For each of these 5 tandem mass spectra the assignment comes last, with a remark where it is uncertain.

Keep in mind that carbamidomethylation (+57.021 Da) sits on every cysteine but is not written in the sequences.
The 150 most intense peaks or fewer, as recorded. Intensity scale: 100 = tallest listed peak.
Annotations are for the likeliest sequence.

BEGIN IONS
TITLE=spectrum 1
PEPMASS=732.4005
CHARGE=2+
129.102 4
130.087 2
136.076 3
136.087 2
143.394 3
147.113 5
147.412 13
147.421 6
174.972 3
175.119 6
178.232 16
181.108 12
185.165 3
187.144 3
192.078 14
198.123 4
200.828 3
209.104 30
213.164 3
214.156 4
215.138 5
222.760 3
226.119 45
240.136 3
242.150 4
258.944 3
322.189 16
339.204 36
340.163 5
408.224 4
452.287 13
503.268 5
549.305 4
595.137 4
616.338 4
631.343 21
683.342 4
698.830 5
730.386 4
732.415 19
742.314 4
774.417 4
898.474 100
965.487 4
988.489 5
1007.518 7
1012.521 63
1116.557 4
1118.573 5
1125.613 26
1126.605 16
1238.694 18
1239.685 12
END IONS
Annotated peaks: no ion series assigned
Candidate sequences: unknown

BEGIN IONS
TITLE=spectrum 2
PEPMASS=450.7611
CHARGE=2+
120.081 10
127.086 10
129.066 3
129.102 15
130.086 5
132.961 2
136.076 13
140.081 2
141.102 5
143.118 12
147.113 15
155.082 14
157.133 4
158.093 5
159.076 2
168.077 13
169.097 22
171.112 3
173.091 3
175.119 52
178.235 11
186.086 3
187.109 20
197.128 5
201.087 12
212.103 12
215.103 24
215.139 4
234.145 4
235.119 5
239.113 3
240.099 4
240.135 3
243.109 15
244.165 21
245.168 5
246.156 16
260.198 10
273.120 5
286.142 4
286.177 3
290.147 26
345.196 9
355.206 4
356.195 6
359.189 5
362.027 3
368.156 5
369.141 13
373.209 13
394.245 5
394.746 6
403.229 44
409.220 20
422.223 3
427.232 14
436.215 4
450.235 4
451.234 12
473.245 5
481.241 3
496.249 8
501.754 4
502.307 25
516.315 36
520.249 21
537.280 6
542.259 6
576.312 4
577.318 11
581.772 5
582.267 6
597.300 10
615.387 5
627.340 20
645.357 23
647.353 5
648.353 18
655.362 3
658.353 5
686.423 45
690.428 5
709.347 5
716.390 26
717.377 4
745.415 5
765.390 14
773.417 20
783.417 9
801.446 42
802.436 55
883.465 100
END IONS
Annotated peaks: 147.11: y1; 260.20: y2; 502.31: y4; 615.39: y5; 686.42: y6; 801.45: y7; 215.10: b2; 286.14: b3; 129.10: y1-H2O; 130.09: y1-NH3; 496.25: b5-NH3; 187.11: a2
Candidate sequences:
#1 VDAINQIK | very likely, 85%

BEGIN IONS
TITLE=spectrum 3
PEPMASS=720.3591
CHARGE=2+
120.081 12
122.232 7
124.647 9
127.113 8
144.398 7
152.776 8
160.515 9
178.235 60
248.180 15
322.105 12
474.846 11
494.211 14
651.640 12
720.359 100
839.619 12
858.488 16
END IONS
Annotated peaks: 858.49: y7; 322.11: b3; 720.36: p^2
Candidate sequences:
#1 SM[Oxidation]SIM[Oxidation]EVLEQLK | toss-up, 40%

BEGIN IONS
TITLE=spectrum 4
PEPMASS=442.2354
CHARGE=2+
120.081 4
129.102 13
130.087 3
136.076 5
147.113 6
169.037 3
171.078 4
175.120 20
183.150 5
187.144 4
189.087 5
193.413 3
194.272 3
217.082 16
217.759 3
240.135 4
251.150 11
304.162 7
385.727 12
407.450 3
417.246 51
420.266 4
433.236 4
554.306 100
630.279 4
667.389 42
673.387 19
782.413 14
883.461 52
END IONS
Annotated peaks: 175.12: y1; 304.16: y2; 417.25: y3; 554.31: y4; 667.39: y5; 782.41: y6; 217.08: b2; 189.09: a2; 883.46: p; 251.15: internal LH
Candidate sequences:
#1 TDLHLER | near certain, 98%

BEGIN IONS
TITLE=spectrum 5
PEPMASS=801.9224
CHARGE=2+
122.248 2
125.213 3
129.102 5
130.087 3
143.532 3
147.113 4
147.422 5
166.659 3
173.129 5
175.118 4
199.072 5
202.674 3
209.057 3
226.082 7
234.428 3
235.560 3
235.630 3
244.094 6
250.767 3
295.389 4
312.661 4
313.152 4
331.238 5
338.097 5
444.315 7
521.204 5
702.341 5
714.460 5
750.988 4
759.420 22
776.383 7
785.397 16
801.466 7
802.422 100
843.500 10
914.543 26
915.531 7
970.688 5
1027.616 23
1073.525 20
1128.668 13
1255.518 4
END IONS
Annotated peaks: no ion series assigned
Candidate sequences: no confident match

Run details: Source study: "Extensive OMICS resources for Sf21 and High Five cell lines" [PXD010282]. The study's record names Spodoptera frugiperda and Trichoplusia ni. Digestion protease: trypsin. The software merged each recognised isotope cluster into one peak at charge 1.